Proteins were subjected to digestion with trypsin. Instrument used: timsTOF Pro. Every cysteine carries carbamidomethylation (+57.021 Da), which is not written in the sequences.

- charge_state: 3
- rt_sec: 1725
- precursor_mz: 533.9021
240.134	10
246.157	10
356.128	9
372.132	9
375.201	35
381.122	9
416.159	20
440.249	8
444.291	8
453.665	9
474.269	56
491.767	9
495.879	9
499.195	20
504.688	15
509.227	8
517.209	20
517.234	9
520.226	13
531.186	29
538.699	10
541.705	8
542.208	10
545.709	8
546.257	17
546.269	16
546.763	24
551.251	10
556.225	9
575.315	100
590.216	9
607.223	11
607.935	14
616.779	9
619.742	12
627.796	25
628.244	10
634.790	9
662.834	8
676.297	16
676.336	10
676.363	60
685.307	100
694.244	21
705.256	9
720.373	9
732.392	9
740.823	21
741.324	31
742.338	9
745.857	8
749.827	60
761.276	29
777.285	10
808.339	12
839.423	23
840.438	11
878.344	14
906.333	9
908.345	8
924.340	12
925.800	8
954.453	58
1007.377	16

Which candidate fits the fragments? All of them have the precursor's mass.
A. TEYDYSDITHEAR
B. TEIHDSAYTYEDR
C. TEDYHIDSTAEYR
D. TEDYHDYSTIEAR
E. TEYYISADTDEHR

TEDYHDYSTIEAR, candidate D. b and y ions matched in the spectrum: 5 for A, 2 for B, 5 for C, 11 for D and 2 for E.

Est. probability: 0.85
Other possibilities: TEDYHDYTSIEAR (confidence 0.10)
Peak identities (first sequence): 246.16: y2, 372.13: b6-H2O 2+, 375.20: y3, 416.16: int DYH, 453.67: b7-H2O 2+, 531.19: int DYHD, 546.26: y9 2+, 627.80: y10 2+, 628.24: b5-H2O, 676.30: y11-H2O 2+, 676.36: y6, 685.31: y11 2+, 740.82: y12-H2O 2+, 741.32: y12-NH3 2+, 749.83: y12 2+, 761.28: b6, 839.42: y7, 906.33: b7-H2O, 924.34: b7, 954.45: y8